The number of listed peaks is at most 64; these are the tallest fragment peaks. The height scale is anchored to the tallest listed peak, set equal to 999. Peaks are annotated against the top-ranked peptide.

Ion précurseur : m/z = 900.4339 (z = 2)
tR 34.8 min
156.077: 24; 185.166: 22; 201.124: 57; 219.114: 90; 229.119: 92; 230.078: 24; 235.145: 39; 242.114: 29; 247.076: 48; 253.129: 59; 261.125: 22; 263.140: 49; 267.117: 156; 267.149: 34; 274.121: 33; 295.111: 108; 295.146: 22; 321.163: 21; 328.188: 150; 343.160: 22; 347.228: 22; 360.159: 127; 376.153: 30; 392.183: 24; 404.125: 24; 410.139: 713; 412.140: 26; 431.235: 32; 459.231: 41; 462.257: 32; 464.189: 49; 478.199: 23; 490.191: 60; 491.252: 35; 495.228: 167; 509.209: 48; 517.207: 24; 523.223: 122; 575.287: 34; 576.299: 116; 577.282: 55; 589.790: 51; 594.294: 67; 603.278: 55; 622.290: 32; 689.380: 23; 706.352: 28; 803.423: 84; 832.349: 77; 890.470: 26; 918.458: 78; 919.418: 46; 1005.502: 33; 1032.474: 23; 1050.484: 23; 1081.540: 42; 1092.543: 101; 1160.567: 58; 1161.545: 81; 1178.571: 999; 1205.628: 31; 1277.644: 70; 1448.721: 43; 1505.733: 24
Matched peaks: y3 at 347.228, y4 at 462.257, y5 at 576.299, y6 at 689.380, y7 at 803.423, y8 at 918.458, y10 at 1178.571, y10++ at 589.790, y11 at 1277.644, y13 at 1505.733, b2 at 295.111, b3 at 410.139, b4 at 523.223, b5 at 622.290, y10-H2O at 1160.567, y10-NH3 at 1161.545, a2 at 267.117, a4 at 495.228, a5 at 594.294, int SL at 201.124, int DL at 229.119, int DN at 230.078, int MD at 247.076, int PY at 261.125, int DLV at 328.188, int DNI at 343.160, int MDL at 360.159, int PYD at 376.153, int MDLV at 459.231, int PYDN at 490.191, int PYDNI at 603.278
First choice: YMDLVPYDNINDSLK
Posterior probability: 0.99
Mods: none
Error: +4.7 ppm
Share of listed intensity explained: 75%
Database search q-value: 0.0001
Residues the ladder does not order: Y1-M2, P6-Y7, S13-K15

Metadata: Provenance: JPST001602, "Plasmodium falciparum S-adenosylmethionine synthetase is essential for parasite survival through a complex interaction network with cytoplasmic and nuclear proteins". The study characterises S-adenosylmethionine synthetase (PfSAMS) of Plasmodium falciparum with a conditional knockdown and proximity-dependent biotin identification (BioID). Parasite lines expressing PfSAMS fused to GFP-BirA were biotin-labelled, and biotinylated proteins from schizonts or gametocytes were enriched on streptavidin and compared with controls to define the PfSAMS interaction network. Sample conditions: organism: Plasmodium falciparum; strain: NF54; extract: streptavidin pull-down of biotinylated proteins; method: nanoLC-MS/MS Orbitrap Exploris 480 DDA positive mode. Proteolytic enzyme: trypsin. Fragmentation | HCD.